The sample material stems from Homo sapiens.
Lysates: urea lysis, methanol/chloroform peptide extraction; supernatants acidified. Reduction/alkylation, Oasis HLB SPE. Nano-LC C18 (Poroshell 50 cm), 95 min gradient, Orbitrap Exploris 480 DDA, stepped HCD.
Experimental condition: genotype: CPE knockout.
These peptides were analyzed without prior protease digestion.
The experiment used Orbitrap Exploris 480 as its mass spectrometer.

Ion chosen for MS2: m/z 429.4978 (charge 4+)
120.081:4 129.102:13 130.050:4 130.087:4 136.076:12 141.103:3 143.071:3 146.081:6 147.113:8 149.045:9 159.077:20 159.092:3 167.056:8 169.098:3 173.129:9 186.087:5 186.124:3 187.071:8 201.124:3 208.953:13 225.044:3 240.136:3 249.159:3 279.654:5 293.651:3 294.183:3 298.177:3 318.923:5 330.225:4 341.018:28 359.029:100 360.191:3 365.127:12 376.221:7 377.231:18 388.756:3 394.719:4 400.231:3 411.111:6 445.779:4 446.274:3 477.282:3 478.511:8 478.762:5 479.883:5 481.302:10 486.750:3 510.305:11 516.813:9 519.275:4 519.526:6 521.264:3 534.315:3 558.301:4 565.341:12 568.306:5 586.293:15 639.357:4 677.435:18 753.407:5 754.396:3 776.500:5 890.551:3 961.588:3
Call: DAVRGSPAANVGVKVFK (near certain)
PTMs: none | Chemical formula: C76H127N23O22 | Theoretical neutral mass: 1713.9526 Da | Backbone bonds with an ion: 10 of 16 | Protein: Transthyretin (TTR, O46375) | Protein positions: 38-54 | Taxon: Bos taurus
Fragment annotation:
120.081 4 immonium F
129.102 13 y1-18
130.050 4 ?
130.087 4 y1-17
136.076 12 ?
141.103 3 ?
143.071 3 ?
146.081 6 ?
147.113 8 y1
149.045 9 ?
159.077 20 a2
159.092 3 ?
167.056 8 ?
169.098 3 ?
173.129 9 ?
186.087 5 ?
186.124 3 ?
187.071 8 b2
201.124 3 ?
208.953 13 ?
225.044 3 ?
240.136 3 internal PAA
249.159 3 ?
279.654 5 ?
293.651 3 b6(2+)
294.183 3 y2
298.177 3 ?
318.923 5 ?
330.225 4 ?
341.018 28 ?
359.029 100 ?
360.191 3 ?
365.127 12 ?
376.221 7 y3-17
377.231 18 y11(3+)
388.756 3 y7(2+)
394.719 4 ?
400.231 3 internal VRGS
411.111 6 ?
445.779 4 y8(2+)
446.274 3 ?
477.282 3 y14(3+)
478.511 8 ?
478.762 5 ?
479.883 5 ?
481.302 10 y9(2+)
486.750 3 ?
510.305 11 y15(3+)
516.813 9 y10(2+)
519.275 4 ?
519.526 6 ?
521.264 3 ?
534.315 3 ?
558.301 4 a6
565.341 12 y11(2+)
568.306 5 ?
586.293 15 b6
639.357 4 ?
677.435 18 y6
753.407 5 ?
754.396 3 b8
776.500 5 y7
890.551 3 y8
961.588 3 y9